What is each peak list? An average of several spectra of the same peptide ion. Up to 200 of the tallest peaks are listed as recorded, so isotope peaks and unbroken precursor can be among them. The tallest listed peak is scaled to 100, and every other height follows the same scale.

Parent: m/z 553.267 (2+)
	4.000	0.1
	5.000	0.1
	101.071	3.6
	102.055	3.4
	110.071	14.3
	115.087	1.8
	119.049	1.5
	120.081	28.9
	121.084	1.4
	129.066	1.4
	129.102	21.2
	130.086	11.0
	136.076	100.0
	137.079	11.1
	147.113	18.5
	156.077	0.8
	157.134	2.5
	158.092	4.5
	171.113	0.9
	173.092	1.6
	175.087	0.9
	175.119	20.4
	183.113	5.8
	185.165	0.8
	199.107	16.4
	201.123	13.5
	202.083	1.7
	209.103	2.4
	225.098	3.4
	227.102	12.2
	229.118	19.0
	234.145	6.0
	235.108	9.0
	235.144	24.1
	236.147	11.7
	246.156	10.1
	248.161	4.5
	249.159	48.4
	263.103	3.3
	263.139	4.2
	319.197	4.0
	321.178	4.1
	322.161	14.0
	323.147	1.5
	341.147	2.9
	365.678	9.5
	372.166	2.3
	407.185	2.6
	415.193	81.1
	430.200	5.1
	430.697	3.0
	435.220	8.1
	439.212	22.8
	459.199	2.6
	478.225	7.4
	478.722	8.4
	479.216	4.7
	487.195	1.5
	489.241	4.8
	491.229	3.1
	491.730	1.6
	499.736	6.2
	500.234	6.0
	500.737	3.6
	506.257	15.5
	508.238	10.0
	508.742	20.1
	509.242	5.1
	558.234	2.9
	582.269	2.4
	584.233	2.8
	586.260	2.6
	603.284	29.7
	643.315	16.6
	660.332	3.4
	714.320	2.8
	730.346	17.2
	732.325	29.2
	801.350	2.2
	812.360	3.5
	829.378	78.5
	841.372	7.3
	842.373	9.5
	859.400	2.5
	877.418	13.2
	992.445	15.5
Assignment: IDFSHANSSK
Confidence: firm
Modified residues: none
Theoretical neutral mass: 1104.5200 Da
Share of listed intensity explained: 30%
Backbone bonds with an ion: 9 of 9
Protein match: Phospho-2-dehydro-3-deoxyheptonate aldolase, Phe-sensitive (aroG, P0AB91)
Residues: 264-273
Species: Escherichia coli
Order not shown by the fragments: none
Annotation: immonium H at 110.071, immonium F at 120.081, immonium F 13C at 121.084, y1-H2O at 129.102, y1-NH3 at 130.086, y1 at 147.113, a2 at 201.123, b2 at 229.118, y2 at 234.145, y3 at 321.178, y6++ at 322.161, internal HAN at 323.147, y7++ at 365.678, internal FSH at 372.166, y4 at 435.220, y8++ at 439.212, internal DFSH at 487.195, y5 at 506.257, b5-H2O at 582.269, y6 at 643.315, y7 at 730.346, y8-H2O at 859.400, y8 at 877.418, y9 at 992.445

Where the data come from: The sample originates from Escherichia coli. These are HCD spectra.